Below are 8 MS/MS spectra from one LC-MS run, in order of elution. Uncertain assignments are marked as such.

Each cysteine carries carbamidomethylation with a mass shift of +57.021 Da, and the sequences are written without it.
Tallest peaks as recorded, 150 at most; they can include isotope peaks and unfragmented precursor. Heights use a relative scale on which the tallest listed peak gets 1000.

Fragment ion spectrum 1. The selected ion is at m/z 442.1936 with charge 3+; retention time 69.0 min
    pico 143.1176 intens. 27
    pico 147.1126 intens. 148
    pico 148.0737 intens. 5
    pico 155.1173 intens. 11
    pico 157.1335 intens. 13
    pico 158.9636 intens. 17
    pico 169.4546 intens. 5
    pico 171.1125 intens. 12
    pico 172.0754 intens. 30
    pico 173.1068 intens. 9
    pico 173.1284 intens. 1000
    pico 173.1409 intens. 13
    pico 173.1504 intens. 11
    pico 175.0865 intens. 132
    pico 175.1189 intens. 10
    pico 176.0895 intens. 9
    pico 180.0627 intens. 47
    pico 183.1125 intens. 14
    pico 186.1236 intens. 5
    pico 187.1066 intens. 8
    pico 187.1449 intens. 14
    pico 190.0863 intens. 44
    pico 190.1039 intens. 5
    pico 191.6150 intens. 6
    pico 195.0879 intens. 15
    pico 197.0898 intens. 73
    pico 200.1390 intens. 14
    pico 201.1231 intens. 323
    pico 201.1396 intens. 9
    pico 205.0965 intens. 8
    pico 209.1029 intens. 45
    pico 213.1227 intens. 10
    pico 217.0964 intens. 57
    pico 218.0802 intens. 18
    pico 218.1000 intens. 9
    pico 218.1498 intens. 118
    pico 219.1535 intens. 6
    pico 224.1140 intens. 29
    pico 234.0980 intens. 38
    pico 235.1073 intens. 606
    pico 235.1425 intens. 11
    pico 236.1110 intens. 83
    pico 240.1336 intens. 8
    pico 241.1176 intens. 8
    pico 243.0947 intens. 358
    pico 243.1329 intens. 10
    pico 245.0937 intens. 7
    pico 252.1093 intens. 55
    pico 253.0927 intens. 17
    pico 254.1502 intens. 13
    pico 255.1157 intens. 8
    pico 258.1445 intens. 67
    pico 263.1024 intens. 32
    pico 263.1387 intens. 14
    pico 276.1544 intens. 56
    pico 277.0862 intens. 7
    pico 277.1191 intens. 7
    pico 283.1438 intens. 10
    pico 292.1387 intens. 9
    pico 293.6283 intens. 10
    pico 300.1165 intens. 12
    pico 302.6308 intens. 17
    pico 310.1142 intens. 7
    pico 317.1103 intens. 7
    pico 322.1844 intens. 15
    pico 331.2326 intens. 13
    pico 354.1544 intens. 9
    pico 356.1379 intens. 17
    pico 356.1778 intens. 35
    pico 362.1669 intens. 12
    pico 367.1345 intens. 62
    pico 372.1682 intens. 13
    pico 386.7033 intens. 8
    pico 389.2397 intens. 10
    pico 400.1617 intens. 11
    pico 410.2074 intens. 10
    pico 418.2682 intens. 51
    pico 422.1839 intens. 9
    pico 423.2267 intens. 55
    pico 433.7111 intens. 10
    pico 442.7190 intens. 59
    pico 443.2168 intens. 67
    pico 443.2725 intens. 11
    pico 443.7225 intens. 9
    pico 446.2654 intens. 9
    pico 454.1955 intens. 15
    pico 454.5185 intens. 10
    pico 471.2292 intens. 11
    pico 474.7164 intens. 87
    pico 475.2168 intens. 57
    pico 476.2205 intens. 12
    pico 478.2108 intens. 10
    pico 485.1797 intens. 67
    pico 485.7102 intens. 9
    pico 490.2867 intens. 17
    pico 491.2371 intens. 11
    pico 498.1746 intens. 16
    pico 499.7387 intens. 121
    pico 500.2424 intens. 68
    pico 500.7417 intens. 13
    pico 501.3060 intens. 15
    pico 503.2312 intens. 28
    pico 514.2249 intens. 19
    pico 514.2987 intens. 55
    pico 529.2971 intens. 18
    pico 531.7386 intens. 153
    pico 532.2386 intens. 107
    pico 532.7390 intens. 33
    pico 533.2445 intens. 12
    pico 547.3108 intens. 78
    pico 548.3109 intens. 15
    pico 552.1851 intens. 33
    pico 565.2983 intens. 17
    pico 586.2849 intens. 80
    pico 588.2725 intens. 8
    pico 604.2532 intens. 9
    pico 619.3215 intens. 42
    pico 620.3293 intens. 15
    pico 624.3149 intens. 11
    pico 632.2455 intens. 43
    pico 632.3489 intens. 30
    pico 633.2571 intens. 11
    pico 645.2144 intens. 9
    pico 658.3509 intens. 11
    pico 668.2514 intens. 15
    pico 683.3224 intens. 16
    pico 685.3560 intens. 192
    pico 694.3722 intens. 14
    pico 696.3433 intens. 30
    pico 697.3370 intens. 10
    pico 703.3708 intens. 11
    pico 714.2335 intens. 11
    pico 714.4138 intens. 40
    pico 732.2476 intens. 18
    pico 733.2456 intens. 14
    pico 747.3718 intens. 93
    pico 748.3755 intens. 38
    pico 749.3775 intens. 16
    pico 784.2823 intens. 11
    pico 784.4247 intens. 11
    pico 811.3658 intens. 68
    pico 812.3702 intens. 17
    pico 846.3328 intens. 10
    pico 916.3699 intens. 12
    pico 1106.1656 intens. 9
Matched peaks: [(147.1126, "y1"), (218.1498, "y2"), (331.2326, "y3"), (418.2682, "y4"), (565.2983, "y5"), (696.3433, "y6"), (811.3658, "y7"), (474.7164, "y8++"), (503.2312, "y9++"), (531.7386, "y10++"), (263.1024, "b2"), (200.1390, "y2-H2O"), (201.1231, "y2-NH3"), (501.3060, "y5-CH4SO"), (747.3718, "y7-CH4SO"), (442.7190, "y8-CH4SO++"), (471.2292, "y9-CH4SO++"), (499.7387, "y10-CH4SO++"), (245.0937, "b2-H2O"), (235.1073, "a2"), (252.1093, "int(GGH)"), (310.1142, "int(GHD)"), (367.1345, "int(GGHD)"), (219.1535, "y2 iso1"), (236.1110, "a2 iso1"), (475.2168, "y8++ iso1"), (500.2424, "y10-CH4SO++ iso1"), (500.7417, "y10-CH4SO++ iso2"), (532.2386, "y10++ iso1"), (532.7390, "y10++ iso2"), (533.2445, "y10++ iso3"), (748.3755, "y7-CH4SO iso1"), (749.3775, "y7-CH4SO iso2"), (812.3702, "y7 iso1")]
Best hit: DFGGHDMM[+15.9949]SLAK [strong] or DFGGHDM[+15.9949]MSLAK [very weak]
Precursor mass error: +0.2 ppm
Species: Bdellovibrio bacteriovorus

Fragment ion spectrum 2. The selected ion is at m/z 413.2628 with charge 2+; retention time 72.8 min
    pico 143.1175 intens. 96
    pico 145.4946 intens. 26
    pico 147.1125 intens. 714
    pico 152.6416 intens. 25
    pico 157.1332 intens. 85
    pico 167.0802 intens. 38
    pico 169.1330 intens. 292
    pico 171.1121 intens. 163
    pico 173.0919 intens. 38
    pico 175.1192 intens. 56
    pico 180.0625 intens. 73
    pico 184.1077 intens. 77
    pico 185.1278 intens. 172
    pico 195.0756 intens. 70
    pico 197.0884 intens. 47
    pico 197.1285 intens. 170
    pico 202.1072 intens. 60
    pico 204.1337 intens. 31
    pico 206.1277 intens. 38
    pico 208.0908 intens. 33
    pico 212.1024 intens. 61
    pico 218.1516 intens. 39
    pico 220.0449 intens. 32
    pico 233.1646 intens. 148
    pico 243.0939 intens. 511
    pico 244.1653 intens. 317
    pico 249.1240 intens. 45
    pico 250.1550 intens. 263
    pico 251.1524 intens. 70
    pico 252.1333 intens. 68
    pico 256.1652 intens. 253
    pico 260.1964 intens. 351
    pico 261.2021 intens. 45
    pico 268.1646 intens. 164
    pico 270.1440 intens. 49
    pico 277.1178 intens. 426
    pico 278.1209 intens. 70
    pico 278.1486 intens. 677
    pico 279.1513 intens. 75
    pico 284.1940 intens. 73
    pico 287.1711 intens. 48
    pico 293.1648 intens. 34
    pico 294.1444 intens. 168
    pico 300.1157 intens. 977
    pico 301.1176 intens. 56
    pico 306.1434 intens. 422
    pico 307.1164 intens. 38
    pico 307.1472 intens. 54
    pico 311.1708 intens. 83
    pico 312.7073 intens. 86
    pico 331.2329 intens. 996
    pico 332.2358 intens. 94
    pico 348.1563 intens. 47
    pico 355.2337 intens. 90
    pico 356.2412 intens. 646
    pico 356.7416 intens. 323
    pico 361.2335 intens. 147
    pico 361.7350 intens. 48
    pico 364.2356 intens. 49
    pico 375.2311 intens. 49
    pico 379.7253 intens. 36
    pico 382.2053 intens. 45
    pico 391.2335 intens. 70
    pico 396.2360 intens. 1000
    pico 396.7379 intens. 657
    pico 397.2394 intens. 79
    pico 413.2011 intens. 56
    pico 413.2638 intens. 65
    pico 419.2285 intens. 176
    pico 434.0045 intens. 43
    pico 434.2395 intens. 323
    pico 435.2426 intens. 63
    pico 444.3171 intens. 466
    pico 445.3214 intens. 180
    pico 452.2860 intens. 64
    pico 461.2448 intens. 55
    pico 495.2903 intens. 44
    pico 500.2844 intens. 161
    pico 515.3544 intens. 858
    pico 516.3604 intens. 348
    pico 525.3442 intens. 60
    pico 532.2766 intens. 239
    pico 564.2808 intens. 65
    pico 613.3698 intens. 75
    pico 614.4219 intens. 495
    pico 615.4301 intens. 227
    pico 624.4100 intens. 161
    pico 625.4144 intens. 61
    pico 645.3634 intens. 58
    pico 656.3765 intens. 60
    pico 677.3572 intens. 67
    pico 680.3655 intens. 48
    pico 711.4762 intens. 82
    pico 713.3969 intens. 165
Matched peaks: [(147.1125, "y1"), (260.1964, "y2"), (331.2329, "y3"), (444.3171, "y4"), (515.3544, "y5"), (614.4219, "y6"), (711.4762, "y7"), (356.2412, "y7++"), (212.1024, "b2"), (311.1708, "b3"), (382.2053, "b4"), (495.2903, "b5"), (195.0756, "b2-NH3"), (294.1444, "b3-NH3"), (184.1077, "a2"), (413.2638, "precursor++"), (256.1652, "int(ALA)"), (268.1646, "int(PVA)"), (284.1940, "int(VAL)"), (355.2337, "int(VALA)"), (452.2860, "int(PVALA)"), (261.2021, "y2 iso1"), (332.2358, "y3 iso1"), (356.7416, "y7++ iso1"), (445.3214, "y4 iso1"), (516.3604, "y5 iso1"), (615.4301, "y6 iso1")]
Best hit: NPVALALK [very strong]
Precursor mass error: -1.1 ppm
Species: Bdellovibrio bacteriovorus

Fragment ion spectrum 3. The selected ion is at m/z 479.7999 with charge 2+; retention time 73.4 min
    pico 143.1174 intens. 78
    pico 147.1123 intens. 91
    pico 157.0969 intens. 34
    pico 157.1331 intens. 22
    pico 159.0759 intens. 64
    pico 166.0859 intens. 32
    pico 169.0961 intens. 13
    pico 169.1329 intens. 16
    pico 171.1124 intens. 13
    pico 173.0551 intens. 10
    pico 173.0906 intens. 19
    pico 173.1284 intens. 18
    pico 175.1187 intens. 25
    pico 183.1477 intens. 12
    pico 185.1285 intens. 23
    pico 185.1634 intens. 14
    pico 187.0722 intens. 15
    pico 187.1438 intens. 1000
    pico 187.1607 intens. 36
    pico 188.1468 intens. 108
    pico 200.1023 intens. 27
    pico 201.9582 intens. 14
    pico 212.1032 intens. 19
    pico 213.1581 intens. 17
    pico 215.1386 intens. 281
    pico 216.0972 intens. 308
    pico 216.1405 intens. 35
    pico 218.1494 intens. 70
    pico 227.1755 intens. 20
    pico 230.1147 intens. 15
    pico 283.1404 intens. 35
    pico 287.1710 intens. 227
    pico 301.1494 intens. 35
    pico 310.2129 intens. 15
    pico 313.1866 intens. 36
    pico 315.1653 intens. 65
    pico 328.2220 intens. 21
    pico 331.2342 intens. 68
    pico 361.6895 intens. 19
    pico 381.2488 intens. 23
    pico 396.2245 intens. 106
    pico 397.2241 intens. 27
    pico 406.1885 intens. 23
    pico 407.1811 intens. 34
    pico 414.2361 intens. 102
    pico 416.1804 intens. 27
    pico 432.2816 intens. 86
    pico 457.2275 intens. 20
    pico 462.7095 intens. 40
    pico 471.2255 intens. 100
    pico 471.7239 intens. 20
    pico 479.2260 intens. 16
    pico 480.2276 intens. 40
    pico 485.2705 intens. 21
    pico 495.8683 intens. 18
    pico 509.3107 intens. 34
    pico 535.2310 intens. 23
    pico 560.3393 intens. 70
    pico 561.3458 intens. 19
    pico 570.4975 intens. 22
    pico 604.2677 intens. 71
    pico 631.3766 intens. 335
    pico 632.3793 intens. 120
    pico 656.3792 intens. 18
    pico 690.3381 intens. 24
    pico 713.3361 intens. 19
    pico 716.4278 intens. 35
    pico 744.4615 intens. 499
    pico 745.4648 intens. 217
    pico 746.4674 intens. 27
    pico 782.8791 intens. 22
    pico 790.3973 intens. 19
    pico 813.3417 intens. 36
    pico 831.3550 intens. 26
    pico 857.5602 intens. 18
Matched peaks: [(147.1123, "y1"), (218.1494, "y2"), (331.2342, "y3"), (432.2816, "y4"), (560.3393, "y5"), (631.3766, "y6"), (744.4615, "y7"), (215.1386, "b2"), (328.2220, "b3"), (310.2129, "b3-H2O"), (381.2488, "b4-H2O"), (509.3107, "b5-H2O"), (187.1438, "a2"), (157.1331, "int(LA-CO)"), (185.1285, "int(LA)"), (200.1023, "int(AQ)"), (212.1032, "int(QT-H2O)"), (227.1755, "int(LL)"), (230.1147, "int(QT)"), (283.1404, "int(AQT-H2O)"), (301.1494, "int(AQT)"), (313.1866, "int(LAQ)"), (414.2361, "int(LAQT)"), (188.1468, "a2 iso1"), (216.1405, "b2 iso1"), (561.3458, "y5 iso1"), (632.3793, "y6 iso1"), (745.4648, "y7 iso1"), (746.4674, "y7 iso2")]
Best hit: TLLAQTIAK [very strong]
Precursor mass error: -0.7 ppm
Species: Bdellovibrio bacteriovorus

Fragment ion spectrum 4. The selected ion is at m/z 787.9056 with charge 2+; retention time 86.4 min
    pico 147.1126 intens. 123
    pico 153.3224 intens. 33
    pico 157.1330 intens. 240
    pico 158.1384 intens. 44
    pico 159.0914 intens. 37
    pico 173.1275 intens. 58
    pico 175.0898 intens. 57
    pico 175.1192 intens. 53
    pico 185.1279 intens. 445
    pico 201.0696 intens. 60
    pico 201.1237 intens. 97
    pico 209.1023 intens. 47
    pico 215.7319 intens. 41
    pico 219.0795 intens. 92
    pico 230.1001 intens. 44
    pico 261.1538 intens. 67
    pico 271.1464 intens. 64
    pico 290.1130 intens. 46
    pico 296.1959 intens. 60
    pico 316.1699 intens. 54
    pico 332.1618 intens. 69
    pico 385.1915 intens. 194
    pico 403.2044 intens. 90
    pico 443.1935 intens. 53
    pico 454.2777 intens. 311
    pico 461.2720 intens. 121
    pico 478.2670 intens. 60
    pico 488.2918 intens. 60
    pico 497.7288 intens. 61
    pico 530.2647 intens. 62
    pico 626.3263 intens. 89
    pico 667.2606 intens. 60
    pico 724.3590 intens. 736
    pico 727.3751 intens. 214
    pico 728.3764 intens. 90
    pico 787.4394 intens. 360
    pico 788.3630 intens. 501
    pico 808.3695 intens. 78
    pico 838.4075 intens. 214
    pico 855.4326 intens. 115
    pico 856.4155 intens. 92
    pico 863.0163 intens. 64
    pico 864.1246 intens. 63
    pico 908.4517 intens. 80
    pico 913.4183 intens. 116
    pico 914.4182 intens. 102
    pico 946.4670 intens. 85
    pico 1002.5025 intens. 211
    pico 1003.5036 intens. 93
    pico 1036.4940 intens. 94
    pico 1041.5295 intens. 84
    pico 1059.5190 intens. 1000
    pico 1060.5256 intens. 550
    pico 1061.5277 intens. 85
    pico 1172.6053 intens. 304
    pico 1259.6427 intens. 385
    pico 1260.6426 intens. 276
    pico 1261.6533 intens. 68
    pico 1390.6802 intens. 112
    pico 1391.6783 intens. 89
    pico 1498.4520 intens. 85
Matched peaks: [(147.1126, "y1"), (454.2777, "y4"), (626.3263, "y6"), (727.3751, "y7"), (855.4326, "y8"), (1002.5025, "y9"), (1059.5190, "y10"), (530.2647, "y10++"), (1172.6053, "y11"), (1259.6427, "y12"), (1390.6802, "y13"), (185.1279, "b2"), (316.1699, "b3"), (403.2044, "b4"), (838.4075, "y8-NH3"), (385.1915, "b4-H2O"), (157.1330, "a2"), (173.1275, "int(SL-CO)"), (201.0696, "int(MS-H2O)"), (201.1237, "int(SL)"), (209.1023, "int(HA)"), (219.0795, "int(MS)"), (332.1618, "int(MSL)"), (158.1384, "a2 iso1"), (728.3764, "y7 iso1"), (1003.5036, "y9 iso1"), (1060.5256, "y10 iso1"), (1061.5277, "y10 iso2"), (1260.6426, "y12 iso1"), (1261.6533, "y12 iso2"), (1391.6783, "y13 iso1")]
Best hit: LAMSLGFQTGDHAVK [very strong]
Precursor mass error: +2.8 ppm
Species: Bdellovibrio bacteriovorus

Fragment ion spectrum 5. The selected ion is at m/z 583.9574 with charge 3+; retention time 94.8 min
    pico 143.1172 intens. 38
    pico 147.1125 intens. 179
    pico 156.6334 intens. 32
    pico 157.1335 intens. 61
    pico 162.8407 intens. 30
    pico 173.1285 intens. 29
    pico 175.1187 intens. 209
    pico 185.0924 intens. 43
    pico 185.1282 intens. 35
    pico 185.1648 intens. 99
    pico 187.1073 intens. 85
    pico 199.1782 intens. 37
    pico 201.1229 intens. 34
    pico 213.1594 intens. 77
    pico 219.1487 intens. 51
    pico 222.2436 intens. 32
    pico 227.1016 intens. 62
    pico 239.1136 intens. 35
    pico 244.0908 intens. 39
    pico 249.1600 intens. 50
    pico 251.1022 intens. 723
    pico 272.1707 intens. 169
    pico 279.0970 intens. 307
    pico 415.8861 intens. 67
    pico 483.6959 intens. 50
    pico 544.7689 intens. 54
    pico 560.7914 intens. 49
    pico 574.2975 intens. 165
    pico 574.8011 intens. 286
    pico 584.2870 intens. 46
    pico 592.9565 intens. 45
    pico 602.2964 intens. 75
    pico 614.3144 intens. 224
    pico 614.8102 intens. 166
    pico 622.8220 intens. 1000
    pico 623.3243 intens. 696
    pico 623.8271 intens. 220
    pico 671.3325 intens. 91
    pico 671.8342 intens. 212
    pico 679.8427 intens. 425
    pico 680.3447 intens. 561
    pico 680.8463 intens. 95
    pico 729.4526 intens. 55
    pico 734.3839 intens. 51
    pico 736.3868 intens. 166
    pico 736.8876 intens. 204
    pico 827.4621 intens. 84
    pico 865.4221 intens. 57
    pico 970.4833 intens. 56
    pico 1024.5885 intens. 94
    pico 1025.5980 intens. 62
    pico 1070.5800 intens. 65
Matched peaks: [(175.1187, "y1"), (574.2975, "y9++"), (622.8220, "y10++"), (679.8427, "y11++"), (736.3868, "y12++"), (279.0970, "b2"), (614.3144, "y10-NH3++"), (671.3325, "y11-NH3++"), (251.1022, "a2"), (185.0924, "int(PS)"), (614.8102, "y10-NH3++ iso1"), (623.3243, "y10++ iso1"), (623.8271, "y10++ iso2"), (680.3447, "y11++ iso1"), (680.8463, "y11++ iso2"), (736.8876, "y12++ iso1")]
Best hit: DYINPPSFVEEQRR [strong]
Precursor mass error: +1.2 ppm
Species: Bdellovibrio bacteriovorus

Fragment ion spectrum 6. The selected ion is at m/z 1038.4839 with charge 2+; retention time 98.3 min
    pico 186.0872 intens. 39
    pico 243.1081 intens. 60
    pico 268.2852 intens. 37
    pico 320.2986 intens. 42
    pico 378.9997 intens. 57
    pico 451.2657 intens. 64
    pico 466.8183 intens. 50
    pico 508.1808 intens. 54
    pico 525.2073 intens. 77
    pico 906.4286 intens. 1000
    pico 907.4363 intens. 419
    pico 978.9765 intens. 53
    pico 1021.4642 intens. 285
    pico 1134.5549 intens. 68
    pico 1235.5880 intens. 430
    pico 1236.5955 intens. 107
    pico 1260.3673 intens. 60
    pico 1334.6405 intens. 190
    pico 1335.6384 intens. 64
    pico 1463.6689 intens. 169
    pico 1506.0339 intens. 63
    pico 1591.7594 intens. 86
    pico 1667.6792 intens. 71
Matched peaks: [(451.2657, "y3"), (906.4286, "y7"), (1021.4642, "y8"), (1235.5880, "y10"), (1591.7594, "y14"), (186.0872, "b2"), (243.1081, "b3"), (525.2073, "b7-NH3"), (907.4363, "y7 iso1"), (1236.5955, "y10 iso1")]
Best hit: ANGAGNGAEVTIDPENDYIR [strong]
Precursor mass error: -1.1 ppm
Species: Bdellovibrio bacteriovorus

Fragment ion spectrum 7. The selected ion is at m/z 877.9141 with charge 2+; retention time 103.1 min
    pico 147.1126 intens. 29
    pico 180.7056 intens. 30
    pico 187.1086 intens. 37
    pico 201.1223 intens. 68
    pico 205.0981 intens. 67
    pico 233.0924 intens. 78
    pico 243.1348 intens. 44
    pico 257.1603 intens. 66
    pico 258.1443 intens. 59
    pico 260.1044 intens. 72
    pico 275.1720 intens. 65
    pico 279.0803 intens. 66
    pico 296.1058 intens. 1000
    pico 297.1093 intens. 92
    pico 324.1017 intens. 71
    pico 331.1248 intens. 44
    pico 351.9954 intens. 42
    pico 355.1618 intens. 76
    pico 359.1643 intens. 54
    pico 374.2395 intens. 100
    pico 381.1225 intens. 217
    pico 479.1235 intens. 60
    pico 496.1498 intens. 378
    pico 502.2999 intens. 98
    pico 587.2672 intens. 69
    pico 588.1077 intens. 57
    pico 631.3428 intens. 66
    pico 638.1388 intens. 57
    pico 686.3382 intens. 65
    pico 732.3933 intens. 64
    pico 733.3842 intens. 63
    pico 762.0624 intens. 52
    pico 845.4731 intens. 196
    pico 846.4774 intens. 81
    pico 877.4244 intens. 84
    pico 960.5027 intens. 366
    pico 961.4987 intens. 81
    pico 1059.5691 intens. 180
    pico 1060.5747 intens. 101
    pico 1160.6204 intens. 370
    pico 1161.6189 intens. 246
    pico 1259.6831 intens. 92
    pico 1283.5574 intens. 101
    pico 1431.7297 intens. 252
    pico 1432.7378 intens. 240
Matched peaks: [(147.1126, "y1"), (275.1720, "y2"), (374.2395, "y3"), (502.2999, "y4"), (631.3428, "y5"), (732.3933, "y6"), (845.4731, "y7"), (960.5027, "y8"), (1059.5691, "y9"), (1160.6204, "y10"), (1259.6831, "y11"), (1431.7297, "y13"), (324.1017, "b2"), (381.1225, "b3"), (496.1498, "b4"), (257.1603, "y2-H2O"), (258.1443, "y2-NH3"), (296.1058, "a2"), (201.1223, "int(VT)"), (297.1093, "a2 iso1"), (846.4774, "y7 iso1"), (961.4987, "y8 iso1"), (1060.5747, "y9 iso1"), (1161.6189, "y10 iso1"), (1432.7378, "y13 iso1")]
Best hit: CYGDVTVDLTEQVQK [very strong]
Precursor mass error: -3.2 ppm
Species: Bdellovibrio bacteriovorus

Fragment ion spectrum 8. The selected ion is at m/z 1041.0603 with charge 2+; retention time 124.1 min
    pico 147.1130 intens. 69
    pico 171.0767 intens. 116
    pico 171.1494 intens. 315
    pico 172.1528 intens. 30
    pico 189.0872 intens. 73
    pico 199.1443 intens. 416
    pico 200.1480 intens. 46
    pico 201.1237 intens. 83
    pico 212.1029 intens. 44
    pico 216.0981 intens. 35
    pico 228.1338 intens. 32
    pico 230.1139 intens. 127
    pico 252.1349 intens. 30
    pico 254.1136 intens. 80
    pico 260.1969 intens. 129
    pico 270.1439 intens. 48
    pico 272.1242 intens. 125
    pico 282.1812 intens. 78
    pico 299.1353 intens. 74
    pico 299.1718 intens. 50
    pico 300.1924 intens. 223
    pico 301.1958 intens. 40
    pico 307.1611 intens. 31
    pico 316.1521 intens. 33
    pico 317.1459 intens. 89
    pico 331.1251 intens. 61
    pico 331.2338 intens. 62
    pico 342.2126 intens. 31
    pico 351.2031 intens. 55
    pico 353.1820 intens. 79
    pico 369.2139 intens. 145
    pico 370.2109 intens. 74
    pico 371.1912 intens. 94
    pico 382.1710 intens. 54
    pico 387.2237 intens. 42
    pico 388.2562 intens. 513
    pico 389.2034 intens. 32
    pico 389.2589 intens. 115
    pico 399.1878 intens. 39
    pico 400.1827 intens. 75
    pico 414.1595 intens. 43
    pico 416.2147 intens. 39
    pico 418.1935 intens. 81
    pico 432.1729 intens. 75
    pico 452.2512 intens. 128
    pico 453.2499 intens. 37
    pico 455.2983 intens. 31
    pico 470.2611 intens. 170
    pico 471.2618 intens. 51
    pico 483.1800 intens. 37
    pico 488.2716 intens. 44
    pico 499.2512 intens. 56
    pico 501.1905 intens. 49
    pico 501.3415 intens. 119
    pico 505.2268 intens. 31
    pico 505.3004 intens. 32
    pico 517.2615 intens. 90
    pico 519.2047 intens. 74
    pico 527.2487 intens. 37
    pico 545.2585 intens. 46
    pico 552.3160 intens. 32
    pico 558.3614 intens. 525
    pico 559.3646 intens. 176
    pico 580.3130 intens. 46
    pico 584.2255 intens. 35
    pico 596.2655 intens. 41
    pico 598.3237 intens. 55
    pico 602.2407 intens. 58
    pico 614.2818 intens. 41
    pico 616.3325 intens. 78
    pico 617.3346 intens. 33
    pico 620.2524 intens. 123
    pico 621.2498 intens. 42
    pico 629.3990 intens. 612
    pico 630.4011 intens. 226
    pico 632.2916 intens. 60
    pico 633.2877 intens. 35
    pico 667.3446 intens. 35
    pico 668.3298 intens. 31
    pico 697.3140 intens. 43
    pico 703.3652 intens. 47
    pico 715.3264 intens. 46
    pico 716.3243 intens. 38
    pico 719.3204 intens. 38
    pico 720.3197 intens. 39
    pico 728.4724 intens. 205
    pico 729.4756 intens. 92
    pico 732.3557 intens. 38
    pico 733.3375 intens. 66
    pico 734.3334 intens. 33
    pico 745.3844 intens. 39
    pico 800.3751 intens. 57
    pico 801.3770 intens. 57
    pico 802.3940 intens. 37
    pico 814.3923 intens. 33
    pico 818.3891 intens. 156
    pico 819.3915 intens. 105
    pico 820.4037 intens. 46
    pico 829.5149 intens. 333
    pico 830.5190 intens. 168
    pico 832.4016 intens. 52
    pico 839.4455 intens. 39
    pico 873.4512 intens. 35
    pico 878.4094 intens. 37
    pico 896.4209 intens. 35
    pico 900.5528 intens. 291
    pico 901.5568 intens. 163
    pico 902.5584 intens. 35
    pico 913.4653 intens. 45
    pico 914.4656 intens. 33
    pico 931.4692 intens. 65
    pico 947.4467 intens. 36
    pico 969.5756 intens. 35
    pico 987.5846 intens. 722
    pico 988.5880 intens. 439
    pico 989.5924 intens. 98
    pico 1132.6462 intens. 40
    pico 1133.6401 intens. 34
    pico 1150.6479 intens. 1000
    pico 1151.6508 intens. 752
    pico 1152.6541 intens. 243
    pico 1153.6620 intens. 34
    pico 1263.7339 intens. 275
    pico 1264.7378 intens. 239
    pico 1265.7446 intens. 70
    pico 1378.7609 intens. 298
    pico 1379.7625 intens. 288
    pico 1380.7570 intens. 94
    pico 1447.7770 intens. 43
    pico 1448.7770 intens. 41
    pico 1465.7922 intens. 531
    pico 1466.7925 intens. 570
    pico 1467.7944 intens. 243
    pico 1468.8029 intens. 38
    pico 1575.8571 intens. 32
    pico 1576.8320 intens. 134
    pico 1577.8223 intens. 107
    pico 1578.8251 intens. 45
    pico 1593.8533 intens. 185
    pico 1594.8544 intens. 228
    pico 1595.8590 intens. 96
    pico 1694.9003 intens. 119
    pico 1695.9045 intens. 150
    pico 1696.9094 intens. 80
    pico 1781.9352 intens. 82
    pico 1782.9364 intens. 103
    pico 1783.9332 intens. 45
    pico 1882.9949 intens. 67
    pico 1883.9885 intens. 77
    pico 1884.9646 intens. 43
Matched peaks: [(147.1130, "y1"), (260.1969, "y2"), (331.2338, "y3"), (388.2562, "y4"), (501.3415, "y5"), (558.3614, "y6"), (629.3990, "y7"), (728.4724, "y8"), (829.5149, "y9"), (900.5528, "y10"), (987.5846, "y11"), (1150.6479, "y12"), (1263.7339, "y13"), (1378.7609, "y14"), (1465.7922, "y15"), (1593.8533, "y16"), (1694.9003, "y17"), (1781.9352, "y18"), (1882.9949, "y19"), (199.1443, "b2"), (300.1924, "b3"), (387.2237, "b4"), (488.2716, "b5"), (616.3325, "b6"), (703.3652, "b7"), (818.3891, "b8"), (931.4692, "b9"), (969.5756, "y11-H2O"), (1132.6462, "y12-H2O"), (1447.7770, "y15-H2O"), (1576.8320, "y16-NH3"), (839.4455, "y17-NH3++"), (282.1812, "b3-H2O"), (369.2139, "b4-H2O"), (470.2611, "b5-H2O"), (598.3237, "b6-H2O"), (800.3751, "b8-H2O"), (913.4653, "b9-H2O"), (171.1494, "a2"), (171.0767, "int(TS-H2O)"), (189.0872, "int(TS)"), (201.1237, "int(VT)"), (212.1029, "int(TQ-H2O)"), (216.0981, "int(QS)"), (228.1338, "int(VAG)"), (230.1139, "int(TQ)"), (299.1353, "int(STQ-H2O)"), (299.1718, "int(AGIG)"), (316.1521, "int(SDI)"), (317.1459, "int(STQ)"), (331.1251, "int(QSD)"), (389.2034, "int(VTST)"), (418.1935, "int(TSTQ)"), (432.1729, "int(TQSD)"), (172.1528, "a2 iso1"), (200.1480, "b2 iso1"), (301.1958, "b3 iso1"), (389.2589, "y4 iso1"), (471.2618, "b5-H2O iso1"), (559.3646, "y6 iso1"), (617.3346, "b6 iso1"), (630.4011, "y7 iso1"), (729.4756, "y8 iso1"), (801.3770, "b8-H2O iso1"), (819.3915, "b8 iso1"), (830.5190, "y9 iso1"), (901.5568, "y10 iso1"), (902.5584, "y10 iso2"), (914.4656, "b9-H2O iso1"), (988.5880, "y11 iso1"), (989.5924, "y11 iso2"), (1133.6401, "y12-H2O iso1"), (1151.6508, "y12 iso1"), (1152.6541, "y12 iso2"), (1153.6620, "y12 iso3"), (1264.7378, "y13 iso1"), (1265.7446, "y13 iso2"), (1379.7625, "y14 iso1"), (1380.7570, "y14 iso2"), (1448.7770, "y15-H2O iso1"), (1466.7925, "y15 iso1"), (1467.7944, "y15 iso2"), (1468.8029, "y15 iso3"), (1577.8223, "y16-NH3 iso1"), (1578.8251, "y16-NH3 iso2"), (1594.8544, "y16 iso1"), (1595.8590, "y16 iso2"), (1695.9045, "y17 iso1"), (1696.9094, "y17 iso2"), (1782.9364, "y18 iso1"), (1783.9332, "y18 iso2"), (1883.9885, "y19 iso1")]
Best hit: VVTSTQSDIYSATVAGIGALK [weak] or VVTSTQSDLYSATVAGIGALK [weak]

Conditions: Experimental condition: organism: Bdellovibrio bacteriovorus; material: cells; extract: whole cell extract; method: Q Exactive, HCD, 120 min gradient. Enzymatic digestion was performed using trypsin. Precursors were fragmented using HCD.